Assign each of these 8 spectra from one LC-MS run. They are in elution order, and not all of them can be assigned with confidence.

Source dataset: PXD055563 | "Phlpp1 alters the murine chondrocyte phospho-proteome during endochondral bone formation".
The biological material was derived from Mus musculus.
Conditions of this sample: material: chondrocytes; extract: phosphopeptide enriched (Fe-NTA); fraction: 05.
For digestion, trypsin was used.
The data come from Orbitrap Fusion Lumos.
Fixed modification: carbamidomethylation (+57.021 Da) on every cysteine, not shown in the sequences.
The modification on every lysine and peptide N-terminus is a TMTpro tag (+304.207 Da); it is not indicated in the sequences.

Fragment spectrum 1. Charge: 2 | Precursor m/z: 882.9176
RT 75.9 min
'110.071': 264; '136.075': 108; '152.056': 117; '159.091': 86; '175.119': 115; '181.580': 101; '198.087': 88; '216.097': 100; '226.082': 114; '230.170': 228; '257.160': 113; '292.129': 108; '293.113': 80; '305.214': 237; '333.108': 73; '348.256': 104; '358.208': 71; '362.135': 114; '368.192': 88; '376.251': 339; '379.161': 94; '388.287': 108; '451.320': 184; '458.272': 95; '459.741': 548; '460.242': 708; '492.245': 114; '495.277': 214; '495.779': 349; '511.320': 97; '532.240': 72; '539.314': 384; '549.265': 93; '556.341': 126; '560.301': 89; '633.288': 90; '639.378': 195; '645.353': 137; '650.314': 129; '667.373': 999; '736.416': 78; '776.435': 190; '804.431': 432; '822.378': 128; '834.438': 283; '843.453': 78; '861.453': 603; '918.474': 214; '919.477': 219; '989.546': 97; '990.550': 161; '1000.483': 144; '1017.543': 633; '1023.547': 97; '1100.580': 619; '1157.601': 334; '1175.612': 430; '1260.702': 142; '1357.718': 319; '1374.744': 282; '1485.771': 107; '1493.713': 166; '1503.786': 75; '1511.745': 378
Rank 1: AYQHGGVTGLS[+79.9663]QY
Confidence in the match: confident
Peak annotations: 376.251: b1 | 539.314: b2 | 667.373: b3 | 804.431: b4 | 861.453: b5 | 918.474: b6 | 459.741: b6(2+) | 1017.543: b7 | 1175.612: b9 | 292.129: y2-H2O | 293.113: y2-NH3 | 379.161: y3-H3PO4 | 492.245: y4-H3PO4 | 549.265: y5-H3PO4 | 650.314: y6-H3PO4 | 1000.483: y10-H3PO4 | 1100.580: b8-H2O | 1157.601: b9-H2O | 1357.718: b11-H3PO4 | 1485.771: b12-H3PO4 | 348.256: a1 | 511.320: a2 | 639.378: a3 | 776.435: a4 | 989.546: a7 | 110.071: H immonium | 136.075: Y immonium | 305.214: intact tag | 919.477: b6 M+1

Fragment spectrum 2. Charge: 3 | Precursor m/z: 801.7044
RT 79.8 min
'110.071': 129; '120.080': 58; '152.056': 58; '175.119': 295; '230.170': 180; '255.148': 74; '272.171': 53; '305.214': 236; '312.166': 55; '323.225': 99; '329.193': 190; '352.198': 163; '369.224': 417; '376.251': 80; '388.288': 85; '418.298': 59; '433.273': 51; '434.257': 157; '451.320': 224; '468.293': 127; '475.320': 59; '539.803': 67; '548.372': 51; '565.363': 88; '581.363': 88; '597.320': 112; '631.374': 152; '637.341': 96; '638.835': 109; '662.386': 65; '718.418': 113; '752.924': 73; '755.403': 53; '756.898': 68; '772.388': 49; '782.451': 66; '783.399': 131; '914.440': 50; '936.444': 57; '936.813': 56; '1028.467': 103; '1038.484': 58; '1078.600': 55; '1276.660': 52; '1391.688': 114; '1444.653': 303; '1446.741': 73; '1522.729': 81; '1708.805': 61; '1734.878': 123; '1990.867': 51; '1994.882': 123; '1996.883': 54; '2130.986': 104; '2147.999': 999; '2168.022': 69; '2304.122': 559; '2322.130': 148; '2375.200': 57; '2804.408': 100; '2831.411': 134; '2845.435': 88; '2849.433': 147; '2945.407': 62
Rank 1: EYWMDS[+79.9663]EGEMKPGR
Confidence in the match: confident
Peak annotations: 175.119: y1 | 329.193: y3 | 1078.600: y7 | 539.803: y7(2+) | 434.257: b1 | 597.320: b2 | 783.399: b3 | 914.440: b4 | 312.166: y3-NH3 | 1276.660: y9-H3PO4 | 638.835: y9-H3PO4(2+) | 1391.688: y10-H3PO4 | 1522.729: y11-H3PO4 | 1708.805: y12-H3PO4 | 936.444: y13-H3PO4(2+) | 755.403: a3 | 305.214: intact tag

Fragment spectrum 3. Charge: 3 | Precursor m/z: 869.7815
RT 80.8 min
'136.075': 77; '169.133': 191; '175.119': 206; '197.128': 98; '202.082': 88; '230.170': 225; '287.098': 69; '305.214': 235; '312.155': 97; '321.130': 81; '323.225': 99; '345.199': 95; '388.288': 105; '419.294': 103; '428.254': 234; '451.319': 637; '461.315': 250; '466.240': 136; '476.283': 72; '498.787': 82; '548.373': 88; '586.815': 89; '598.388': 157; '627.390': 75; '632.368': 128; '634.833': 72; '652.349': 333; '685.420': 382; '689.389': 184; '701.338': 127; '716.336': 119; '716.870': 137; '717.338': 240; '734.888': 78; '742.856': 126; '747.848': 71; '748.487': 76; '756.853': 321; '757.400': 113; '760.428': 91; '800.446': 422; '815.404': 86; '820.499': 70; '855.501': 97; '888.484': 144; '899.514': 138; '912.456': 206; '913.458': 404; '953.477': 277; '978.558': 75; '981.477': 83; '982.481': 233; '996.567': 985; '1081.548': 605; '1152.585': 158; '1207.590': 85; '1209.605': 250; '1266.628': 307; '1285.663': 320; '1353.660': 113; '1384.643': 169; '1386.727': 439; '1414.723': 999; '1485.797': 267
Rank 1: RPS[+79.9663]LDSTENQVPVDSFK
Confidence in the match: confident
Peak annotations: 451.319: y1 | 598.388: y2 | 685.420: y3 | 800.446: y4 | 899.514: y5 | 996.567: y6 | 498.787: y6(2+) | 461.315: b1 | 953.477: b5 | 1384.643: b9 | 756.853: b10(2+) | 978.558: y6-H2O | 627.390: b3-H3PO4 | 855.501: b5-H3PO4 | 428.254: b5-H3PO4(2+) | 586.815: b8-H3PO4(2+) | 1414.723: b10-H3PO4 | 747.848: b10-H2O(2+) | 757.400: b11-H3PO4(2+) | 169.133: internal-VP-CO | 197.128: internal-VP | 312.155: internal-PVD | 305.214: intact tag

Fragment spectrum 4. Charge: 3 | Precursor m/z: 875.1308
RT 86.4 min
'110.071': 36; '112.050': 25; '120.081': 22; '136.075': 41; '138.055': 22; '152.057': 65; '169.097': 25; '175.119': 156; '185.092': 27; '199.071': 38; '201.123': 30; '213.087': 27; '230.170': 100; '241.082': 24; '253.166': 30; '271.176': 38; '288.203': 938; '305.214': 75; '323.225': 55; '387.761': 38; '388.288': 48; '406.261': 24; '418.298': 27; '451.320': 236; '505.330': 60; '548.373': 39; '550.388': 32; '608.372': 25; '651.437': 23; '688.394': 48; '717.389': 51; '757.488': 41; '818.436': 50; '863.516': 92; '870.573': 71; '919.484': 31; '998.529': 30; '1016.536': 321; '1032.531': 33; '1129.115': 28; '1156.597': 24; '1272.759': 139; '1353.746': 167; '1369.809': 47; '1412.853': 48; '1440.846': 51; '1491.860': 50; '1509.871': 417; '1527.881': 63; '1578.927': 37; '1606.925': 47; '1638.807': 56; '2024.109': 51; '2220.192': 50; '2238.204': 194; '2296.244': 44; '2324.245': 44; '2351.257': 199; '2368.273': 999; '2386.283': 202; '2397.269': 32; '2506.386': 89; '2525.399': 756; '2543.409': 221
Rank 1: TVIRLPSGSGPAS[+79.9663]PTTGSAVDIR
Confidence in the match: confident
Peak annotations: 175.119: y1 | 288.203: y2 | 717.389: y7 | 818.436: y8 | 919.484: y9 | 1016.536: y10 | 406.261: b1 | 505.330: b2 | 387.761: b4(2+) | 608.372: b9(2+) | 1272.759: b10 | 1369.809: b11 | 1440.846: b12 | 271.176: y2-NH3 | 998.529: y10-H2O | 1156.597: y12-H3PO4 | 1638.807: y18-H3PO4 | 757.488: b4-NH3 | 870.573: b5-NH3 | 1509.871: b13-H3PO4 | 1606.925: b14-H3PO4 | 2024.109: b19-H3PO4 | 2238.204: b21-H3PO4 | 1412.853: a12 | 169.097: internal-PA | 185.092: internal-PS | 305.214: intact tag

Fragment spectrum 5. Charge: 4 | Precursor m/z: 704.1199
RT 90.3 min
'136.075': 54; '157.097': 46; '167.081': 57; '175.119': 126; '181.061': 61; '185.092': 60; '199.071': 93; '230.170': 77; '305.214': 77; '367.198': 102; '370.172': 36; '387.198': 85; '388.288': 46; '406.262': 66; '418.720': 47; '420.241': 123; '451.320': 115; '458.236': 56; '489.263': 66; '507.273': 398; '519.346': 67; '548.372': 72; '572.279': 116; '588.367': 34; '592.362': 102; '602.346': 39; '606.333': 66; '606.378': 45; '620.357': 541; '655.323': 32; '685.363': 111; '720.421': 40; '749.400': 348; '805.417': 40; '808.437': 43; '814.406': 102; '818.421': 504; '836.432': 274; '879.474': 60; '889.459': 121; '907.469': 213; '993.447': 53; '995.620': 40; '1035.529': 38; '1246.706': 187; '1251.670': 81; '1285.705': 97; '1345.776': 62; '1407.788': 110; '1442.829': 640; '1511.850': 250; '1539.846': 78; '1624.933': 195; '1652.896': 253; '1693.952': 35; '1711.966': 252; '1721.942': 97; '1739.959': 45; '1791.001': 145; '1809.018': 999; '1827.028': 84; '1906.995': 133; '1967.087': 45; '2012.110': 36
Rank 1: DSLESAPSLS[+79.9663]PVKELNAPDR
Confidence in the match: confident
Peak annotations: 175.119: y1 | 387.198: y3 | 458.236: y4 | 572.279: y5 | 685.363: y6 | 814.406: y7 | 1246.706: y8 | 1345.776: y9 | 1442.829: y10 | 805.417: y11(2+) | 1906.995: y14 | 420.241: b1 | 507.273: b2 | 620.357: b3 | 749.400: b4 | 836.432: b5 | 907.469: b6 | 370.172: y3-NH3 | 1511.850: y11-H3PO4 | 1624.933: y12-H3PO4 | 1711.966: y13-H3PO4 | 1809.018: y14-H3PO4 | 1967.087: y16-H3PO4 | 489.263: b2-H2O | 602.346: b3-H2O | 818.421: b5-H2O | 889.459: b6-H2O | 592.362: a3 | 808.437: a5 | 879.474: a6 | 157.097: internal-PS-CO | 167.081: internal-PS-H2O | 185.092: internal-PS | 305.214: intact tag

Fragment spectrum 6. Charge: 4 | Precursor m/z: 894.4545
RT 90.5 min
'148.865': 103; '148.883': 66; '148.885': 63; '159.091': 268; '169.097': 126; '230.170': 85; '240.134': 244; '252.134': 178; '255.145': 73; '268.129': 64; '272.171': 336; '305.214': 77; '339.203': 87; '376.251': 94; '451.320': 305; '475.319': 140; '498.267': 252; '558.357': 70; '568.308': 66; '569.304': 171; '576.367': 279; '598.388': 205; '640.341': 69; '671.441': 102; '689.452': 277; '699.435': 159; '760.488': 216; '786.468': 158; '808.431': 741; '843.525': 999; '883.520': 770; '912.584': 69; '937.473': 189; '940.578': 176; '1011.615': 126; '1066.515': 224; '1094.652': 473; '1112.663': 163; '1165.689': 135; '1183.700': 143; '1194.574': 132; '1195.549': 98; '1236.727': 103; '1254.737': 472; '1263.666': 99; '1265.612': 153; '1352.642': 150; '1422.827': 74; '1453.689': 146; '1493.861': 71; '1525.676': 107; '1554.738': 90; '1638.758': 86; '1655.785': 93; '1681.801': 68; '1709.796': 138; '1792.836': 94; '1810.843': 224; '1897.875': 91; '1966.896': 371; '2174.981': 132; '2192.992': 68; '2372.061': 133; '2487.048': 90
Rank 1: AVTIAT[+79.9663]PATAAPAAVSAATTTSAQEEPAAAPEPR
Confidence in the match: confident
Peak annotations: 272.171: y2 | 498.267: y4 | 569.304: y5 | 640.341: y6 | 808.431: y8 | 937.473: y9 | 1066.515: y10 | 1194.574: y11 | 1265.612: y12 | 1352.642: y13 | 1453.689: y14 | 1554.738: y15 | 1655.785: y16 | 376.251: b1 | 475.319: b2 | 576.367: b3 | 689.452: b4 | 760.488: b5 | 255.145: y2-NH3 | 1638.758: y16-NH3 | 1709.796: y17-NH3 | 558.357: b3-H2O | 671.441: b4-H2O | 843.525: b6-H3PO4 | 940.578: b7-H3PO4 | 1011.615: b8-H3PO4 | 1112.663: b9-H3PO4 | 1183.700: b10-H3PO4 | 1263.666: b10-H2O | 1254.737: b11-H3PO4 | 1422.827: b13-H3PO4 | 1493.861: b14-H3PO4 | 169.097: internal-PA | 240.134: internal-AAP | 339.203: internal-PAAV | 305.214: intact tag

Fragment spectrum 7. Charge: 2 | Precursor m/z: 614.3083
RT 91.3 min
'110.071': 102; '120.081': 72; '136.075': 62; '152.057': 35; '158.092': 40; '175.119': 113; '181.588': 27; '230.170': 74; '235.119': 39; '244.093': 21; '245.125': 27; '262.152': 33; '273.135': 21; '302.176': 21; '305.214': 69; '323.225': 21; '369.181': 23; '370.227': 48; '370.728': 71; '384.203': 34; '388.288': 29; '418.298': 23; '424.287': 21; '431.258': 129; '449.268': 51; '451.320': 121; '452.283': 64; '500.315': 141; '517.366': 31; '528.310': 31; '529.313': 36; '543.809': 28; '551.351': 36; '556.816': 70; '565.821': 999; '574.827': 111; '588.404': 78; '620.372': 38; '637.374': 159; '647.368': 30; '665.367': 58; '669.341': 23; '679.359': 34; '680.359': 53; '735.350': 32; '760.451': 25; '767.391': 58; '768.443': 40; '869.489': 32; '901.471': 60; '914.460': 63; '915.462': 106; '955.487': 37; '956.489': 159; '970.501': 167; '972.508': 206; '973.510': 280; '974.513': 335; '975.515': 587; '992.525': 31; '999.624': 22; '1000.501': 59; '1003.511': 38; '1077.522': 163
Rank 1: FVS[+79.9663]FTSR
Confidence in the match: likely
Could also be: FVSFT[+79.9663]SR [unlikely]
Same sequence; the site is what is uncertain.
Peak annotations for the leading candidate: 175.119: y1 | 262.152: y2 | 452.283: b1 | 551.351: b2 | 158.092: y1-NH3 | 245.125: y2-NH3 | 620.372: b3-H3PO4 | 424.287: a1 | 120.081: F immonium | 305.214: intact tag

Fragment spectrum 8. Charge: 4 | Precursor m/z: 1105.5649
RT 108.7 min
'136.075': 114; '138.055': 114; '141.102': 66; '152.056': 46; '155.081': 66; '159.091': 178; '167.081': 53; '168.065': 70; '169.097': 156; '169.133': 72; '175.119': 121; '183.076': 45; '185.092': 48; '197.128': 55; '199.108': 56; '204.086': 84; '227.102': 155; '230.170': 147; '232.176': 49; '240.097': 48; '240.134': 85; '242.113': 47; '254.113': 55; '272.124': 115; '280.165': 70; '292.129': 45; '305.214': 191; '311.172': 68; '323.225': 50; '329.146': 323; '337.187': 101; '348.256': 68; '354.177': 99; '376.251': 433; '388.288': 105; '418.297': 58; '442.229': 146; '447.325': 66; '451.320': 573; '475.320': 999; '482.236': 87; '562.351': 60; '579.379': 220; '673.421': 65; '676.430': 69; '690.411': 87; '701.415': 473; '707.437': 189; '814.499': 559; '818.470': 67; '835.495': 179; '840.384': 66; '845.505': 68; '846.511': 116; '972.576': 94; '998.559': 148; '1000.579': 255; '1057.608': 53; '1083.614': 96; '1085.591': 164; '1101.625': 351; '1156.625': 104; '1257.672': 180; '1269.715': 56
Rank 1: AVPEIWTPAGQQSSTT[+79.9663]PVLGPSSTANSITASYQQQK
Confidence in the match: unlikely
Could also be: AVPEIWTPAGQQSS[+79.9663]TTPVLGPSSTANSITASYQQQK [unlikely]; AVPEIWTPAGQQS[+79.9663]STTPVLGPSSTANSITASYQQQK [unlikely]; AVPEIWTPAGQQSSTTPVLGPS[+79.9663]STANSITASYQQQK [unlikely]
Same sequence; the site is what is uncertain.
Peak annotations for the leading candidate: 451.320: y1 | 579.379: y2 | 707.437: y3 | 835.495: y4 | 998.559: y5 | 1085.591: y6 | 1156.625: y7 | 1257.672: y8 | 376.251: b1 | 475.320: b2 | 701.415: b4 | 814.499: b5 | 1000.579: b6 | 1101.625: b7 | 1269.715: b9 | 562.351: y2-NH3 | 690.411: y3-NH3 | 818.470: y4-NH3 | 1083.614: b7-H2O | 348.256: a1 | 447.325: a2 | 673.421: a4 | 141.102: internal-PA-CO | 155.081: internal-GP | 167.081: internal-PS-H2O | 169.097: internal-PA | 169.133: internal-VP-CO | 185.092: internal-PS | 197.128: internal-VP | 199.108: internal-TP | 227.102: internal-PE | 242.113: internal-GPS | 254.113: internal-PSS-H2O | 272.124: internal-PSS | 292.129: internal-YQ | 329.146: internal-GPSS | 354.177: internal-PAGQ | 482.236: internal-PAGQQ | 136.075: Y immonium | 159.091: W immonium | 305.214: intact tag